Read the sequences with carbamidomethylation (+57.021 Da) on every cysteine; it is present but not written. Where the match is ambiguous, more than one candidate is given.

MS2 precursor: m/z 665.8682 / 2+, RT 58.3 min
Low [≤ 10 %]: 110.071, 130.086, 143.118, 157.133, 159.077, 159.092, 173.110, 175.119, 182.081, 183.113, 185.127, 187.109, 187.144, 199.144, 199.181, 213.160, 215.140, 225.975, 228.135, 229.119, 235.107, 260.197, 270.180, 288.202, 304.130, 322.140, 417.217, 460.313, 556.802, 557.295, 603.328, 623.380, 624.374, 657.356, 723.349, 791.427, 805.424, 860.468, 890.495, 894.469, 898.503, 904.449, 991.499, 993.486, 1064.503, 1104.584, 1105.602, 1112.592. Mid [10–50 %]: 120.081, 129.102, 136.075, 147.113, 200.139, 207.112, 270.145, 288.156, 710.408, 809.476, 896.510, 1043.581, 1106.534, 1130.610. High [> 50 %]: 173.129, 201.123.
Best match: SLSFSVSYSIIK
Conf.: 0.99
Mods: none
Calculated mass: 1329.7180 Da
Share of listed intensity explained: 71%
Bonds covered: 9 of 11
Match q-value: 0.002
Residues the ladder does not order: S1-L2, S9-I10
What each peak is: 173.13: a2, 201.12: b2, 1130.61: y10, 896.51: y8, 120.08: Imm-F, 710.41: y6, 207.11: internal-SF-CO, 1043.58: y9, 129.10: y1-H2O, 809.48: y7, 136.08: Imm-Y, 147.11: y1, 270.15: b3-H2O, 288.16: b3, 235.11: internal-SF, 260.20: y2, 460.31: y4, 556.80: y10-H2O(2+), 187.11: internal-SV, 1112.59: y10-H2O, 322.14: internal-SFS, 183.11: b2-H2O, 304.13: internal-SFS-H2O, 657.36: prec-NH3(2+), 130.09: y1-NH3, 623.38: y5, 417.22: b4-H2O, 557.30: y10-NH3(2+)

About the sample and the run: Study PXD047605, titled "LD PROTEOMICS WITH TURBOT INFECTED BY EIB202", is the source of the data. Organism of origin: Scophthalmus maximus. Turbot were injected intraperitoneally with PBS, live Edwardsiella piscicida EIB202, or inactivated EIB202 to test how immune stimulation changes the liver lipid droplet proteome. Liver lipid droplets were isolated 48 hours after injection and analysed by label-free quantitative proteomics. Experimental condition: material: liver lipid droplets; time: 48 hours post-injection; treatment: PBS injection (control). Protease used: trypsin. The mass spectrometer used was Q Exactive HF, with HCD as the fragmentation method.